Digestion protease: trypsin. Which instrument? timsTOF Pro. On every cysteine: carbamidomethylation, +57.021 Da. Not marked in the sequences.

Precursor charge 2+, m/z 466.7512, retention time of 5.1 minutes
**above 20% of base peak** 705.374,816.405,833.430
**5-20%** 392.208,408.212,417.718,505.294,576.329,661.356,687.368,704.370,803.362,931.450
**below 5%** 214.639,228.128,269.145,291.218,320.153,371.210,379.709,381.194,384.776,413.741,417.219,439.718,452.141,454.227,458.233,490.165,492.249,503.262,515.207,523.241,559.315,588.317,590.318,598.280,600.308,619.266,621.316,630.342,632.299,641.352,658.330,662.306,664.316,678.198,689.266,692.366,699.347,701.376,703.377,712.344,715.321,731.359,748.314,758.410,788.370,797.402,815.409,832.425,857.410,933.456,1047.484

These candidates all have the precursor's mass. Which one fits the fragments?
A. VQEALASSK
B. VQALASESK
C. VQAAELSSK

A fits best. Matching b and y ions: 6 for A, 3 for B and 3 for C.

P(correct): 99%
Fragment ions:
y_4+	392.21
y_8-H2O++	408.21
y_8++	417.22
precursor-NH3++	458.23
y_5+	505.29
y_6+	576.33
y_7-H2O+	687.37
y_7+	705.37
y_8-NH3+	816.41
y_8+	833.43